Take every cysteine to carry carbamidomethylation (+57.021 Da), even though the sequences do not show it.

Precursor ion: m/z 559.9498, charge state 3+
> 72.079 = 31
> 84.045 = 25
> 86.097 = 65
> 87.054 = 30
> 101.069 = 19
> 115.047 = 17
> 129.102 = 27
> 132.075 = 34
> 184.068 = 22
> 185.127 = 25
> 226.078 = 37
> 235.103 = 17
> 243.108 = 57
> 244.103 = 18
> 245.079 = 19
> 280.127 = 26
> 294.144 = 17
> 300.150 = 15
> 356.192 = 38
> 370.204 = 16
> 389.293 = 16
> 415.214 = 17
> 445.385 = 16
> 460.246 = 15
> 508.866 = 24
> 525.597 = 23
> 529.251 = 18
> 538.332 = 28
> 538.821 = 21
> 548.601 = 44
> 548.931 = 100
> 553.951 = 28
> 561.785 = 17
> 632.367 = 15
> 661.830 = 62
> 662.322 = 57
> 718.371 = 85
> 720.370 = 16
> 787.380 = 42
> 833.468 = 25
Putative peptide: NQLAEVDEFEDKLK
Conf.: 90%
Formula: C73H116N18O27
Precursor error: +1.1 ppm
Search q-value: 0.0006
Observed mass: 1676.828 Da
Matched peaks:
m/z 718.37: y12^2+
m/z 86.10: L/I immonium
m/z 661.83: y11^2+
m/z 243.11: b2
m/z 356.19: b3
m/z 226.08: b2-NH3
m/z 72.08: V immonium
m/z 87.05: a1
m/z 553.95: precursor-H2O^3+
m/z 129.10: y1-H2O
m/z 84.05: E-H2O immonium
m/z 561.79: y9^2+
m/z 632.37: y5

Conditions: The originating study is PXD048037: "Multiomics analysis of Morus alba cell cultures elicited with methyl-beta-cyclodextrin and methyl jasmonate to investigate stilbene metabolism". The sample material stems from Morus alba. Experimental condition: material: suspension culture cells; extract: total protein, phenol extraction, tryptic digest; time: 24 h. The protease here was trypsin. Tandem mass spectra were obtained on 6550 iFunnel Q-TOF LC/MS by means of CID fragmentation.